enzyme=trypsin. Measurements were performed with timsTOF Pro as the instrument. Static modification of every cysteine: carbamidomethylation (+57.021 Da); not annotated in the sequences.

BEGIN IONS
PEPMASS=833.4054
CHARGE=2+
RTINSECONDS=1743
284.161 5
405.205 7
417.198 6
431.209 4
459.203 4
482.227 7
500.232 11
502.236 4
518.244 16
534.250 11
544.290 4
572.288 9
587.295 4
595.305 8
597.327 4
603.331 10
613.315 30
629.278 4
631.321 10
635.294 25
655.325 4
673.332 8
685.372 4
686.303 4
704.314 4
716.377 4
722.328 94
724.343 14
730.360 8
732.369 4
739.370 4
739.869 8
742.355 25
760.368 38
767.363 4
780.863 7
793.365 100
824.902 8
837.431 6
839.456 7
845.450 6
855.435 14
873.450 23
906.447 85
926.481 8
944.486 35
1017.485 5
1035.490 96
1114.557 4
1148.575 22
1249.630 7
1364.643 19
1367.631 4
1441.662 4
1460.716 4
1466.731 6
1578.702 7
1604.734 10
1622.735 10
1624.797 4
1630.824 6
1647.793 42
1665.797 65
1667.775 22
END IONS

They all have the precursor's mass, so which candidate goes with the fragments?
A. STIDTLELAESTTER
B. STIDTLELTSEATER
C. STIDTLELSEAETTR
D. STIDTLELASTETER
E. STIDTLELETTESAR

Answer: D

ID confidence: secure, 99%
Ions assigned: 405.21 (y3), 534.25 (y4), 635.29 (y5), 722.33 (y6), 793.37 (y7), 906.45 (y8), 1035.49 (y9), 1148.58 (y10), 1249.63 (y11), 1364.64 (y12), 739.37 (y13^2), 417.20 (b4), 518.24 (b5), 631.32 (b6), 760.37 (b7), 873.45 (b8), 944.49 (b9), 704.31 (y6-18), 1017.49 (y9-18), 1460.72 (y13-17), 730.36 (y13-18^2), 284.16 (b3-18), 500.23 (b5-18), 613.32 (b6-18), 742.36 (b7-18), 855.44 (b8-18), 926.48 (b9-18), 1114.56 (b11-18), 603.33 (a6), 732.37 (a7), 824.90 (prec-17^2), 431.21 (int. TIDT), 459.20 (int. DTLE)